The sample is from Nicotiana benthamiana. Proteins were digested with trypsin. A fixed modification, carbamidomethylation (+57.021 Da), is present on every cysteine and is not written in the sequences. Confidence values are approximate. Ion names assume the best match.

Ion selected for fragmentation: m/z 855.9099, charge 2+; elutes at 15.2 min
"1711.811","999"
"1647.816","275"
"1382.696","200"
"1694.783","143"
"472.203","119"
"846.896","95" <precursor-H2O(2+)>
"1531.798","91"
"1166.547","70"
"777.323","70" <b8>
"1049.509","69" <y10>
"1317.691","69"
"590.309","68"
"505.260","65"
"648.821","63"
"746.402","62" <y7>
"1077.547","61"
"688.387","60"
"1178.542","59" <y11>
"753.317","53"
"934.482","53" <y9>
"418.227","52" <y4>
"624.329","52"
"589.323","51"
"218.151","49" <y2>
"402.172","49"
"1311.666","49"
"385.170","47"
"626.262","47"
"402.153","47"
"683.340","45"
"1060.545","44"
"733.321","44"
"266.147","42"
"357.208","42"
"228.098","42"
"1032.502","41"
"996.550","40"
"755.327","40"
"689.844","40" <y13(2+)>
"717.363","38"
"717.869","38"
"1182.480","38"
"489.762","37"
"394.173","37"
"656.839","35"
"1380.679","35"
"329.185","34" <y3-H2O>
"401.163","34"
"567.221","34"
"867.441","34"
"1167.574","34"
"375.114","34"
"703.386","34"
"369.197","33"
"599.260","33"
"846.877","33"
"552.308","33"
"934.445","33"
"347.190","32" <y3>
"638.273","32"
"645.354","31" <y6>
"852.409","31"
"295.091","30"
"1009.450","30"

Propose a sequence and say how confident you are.
SSSASLEDSTTNLAEAK
Conf.: 0.99
Other candidates: none in contention
Another precursor seems to contribute: DVDAAYM(+15.99)NKVELEAK, charge 2, m/z 856.41; its peaks: b4 401.163, b5 472.203, y6 688.387, y12 1382.696